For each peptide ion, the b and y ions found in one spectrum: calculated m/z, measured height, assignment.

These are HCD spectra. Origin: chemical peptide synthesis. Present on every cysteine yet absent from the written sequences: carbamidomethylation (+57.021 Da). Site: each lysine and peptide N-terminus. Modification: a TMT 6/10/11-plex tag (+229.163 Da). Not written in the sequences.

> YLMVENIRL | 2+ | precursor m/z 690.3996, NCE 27
288.203 7 y_2+
393.234 87 b_1+
401.287 9 y_3+
506.318 42 b_2+
515.330 69 y_4+
624.852 100 b_8++
637.358 45 b_3+
644.373 17 y_5+
736.427 42 b_4+
743.441 21 y_6+
865.469 67 b_5+
874.482 39 y_7+
979.512 36 b_6+
987.566 52 y_8+
1092.596 12 b_7+

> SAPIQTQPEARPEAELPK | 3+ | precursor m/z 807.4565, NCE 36
317.202 43 b_1+
376.276 18 y_1+
388.239 54 b_2+
473.328 73 y_2+
586.413 13 y_3+
598.376 18 b_4+
620.367 79 y_9++
704.891 26 b_11++
726.435 17 b_5+
733.414 21 y_11++
786.492 17 y_5+
797.444 7 y_12++
817.939 13 b_13++
827.482 14 b_6+
847.967 20 y_13++
911.997 20 y_14++
917.978 34 b_15++
955.541 22 b_7+
968.539 4 y_15++
974.521 12 b_16++
1012.588 30 y_7+
1017.065 100 y_16++
1052.594 20 b_8+
1181.636 15 b_9+
1465.821 5 y_11+

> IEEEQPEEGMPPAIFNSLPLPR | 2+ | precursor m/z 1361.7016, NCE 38
175.119 8 y_1+
272.172 19 y_2+
343.254 60 b_1+
472.297 55 b_2+
482.309 45 y_4+
595.393 14 y_5+
601.339 67 b_3+
661.385 8 y_12++
682.425 7 y_6+
730.382 100 b_4+
796.468 10 y_7+
858.441 100 b_5+
943.536 16 y_8+
1056.620 12 y_9+
1084.536 9 b_7+
1213.579 10 b_8+
1224.710 12 y_11+
1270.600 19 b_9+
1321.763 54 y_12+
1401.641 22 b_10+
1509.825 11 y_14+
1864.963 7 y_17+